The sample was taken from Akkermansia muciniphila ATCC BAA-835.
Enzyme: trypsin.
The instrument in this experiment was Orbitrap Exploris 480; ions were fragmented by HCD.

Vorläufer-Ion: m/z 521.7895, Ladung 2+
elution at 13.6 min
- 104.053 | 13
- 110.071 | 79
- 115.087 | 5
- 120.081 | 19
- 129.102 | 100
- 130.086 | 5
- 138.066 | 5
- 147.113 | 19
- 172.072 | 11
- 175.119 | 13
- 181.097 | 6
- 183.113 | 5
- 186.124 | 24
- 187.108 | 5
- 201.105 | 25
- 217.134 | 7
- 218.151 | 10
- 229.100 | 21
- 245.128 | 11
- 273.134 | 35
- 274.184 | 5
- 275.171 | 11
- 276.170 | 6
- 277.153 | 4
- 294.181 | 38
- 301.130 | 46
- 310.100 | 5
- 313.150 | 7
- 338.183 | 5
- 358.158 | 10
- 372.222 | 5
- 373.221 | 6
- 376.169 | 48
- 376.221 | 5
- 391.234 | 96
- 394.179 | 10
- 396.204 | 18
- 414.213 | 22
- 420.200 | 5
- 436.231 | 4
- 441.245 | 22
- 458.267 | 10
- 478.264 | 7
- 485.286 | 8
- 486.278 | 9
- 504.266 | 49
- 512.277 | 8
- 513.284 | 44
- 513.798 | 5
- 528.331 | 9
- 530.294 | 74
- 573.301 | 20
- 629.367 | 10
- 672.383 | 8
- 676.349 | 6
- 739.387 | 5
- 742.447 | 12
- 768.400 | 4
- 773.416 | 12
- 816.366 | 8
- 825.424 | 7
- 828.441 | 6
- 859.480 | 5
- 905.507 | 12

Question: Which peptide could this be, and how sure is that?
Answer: HYLVPGTGKA
Match probability: 0.99

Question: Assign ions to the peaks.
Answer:
m/z 110.071: immonium H
m/z 218.151: y2
m/z 273.134: a2
m/z 275.171: y3
m/z 301.130: b2
m/z 313.150: PGTG internal
m/z 376.221: y4
m/z 396.204: b3-H2O
m/z 414.213: b3
m/z 441.245: PGTGK internal
m/z 485.286: a4
m/z 512.277: y6-H2O
m/z 513.284: b4
m/z 530.294: y6
m/z 629.367: y7
m/z 742.447: y8
m/z 768.400: b7
m/z 825.424: b8
m/z 905.507: y9

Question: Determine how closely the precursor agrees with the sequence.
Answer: The error is +3.6 ppm, given a calculated m/z of 521.7876.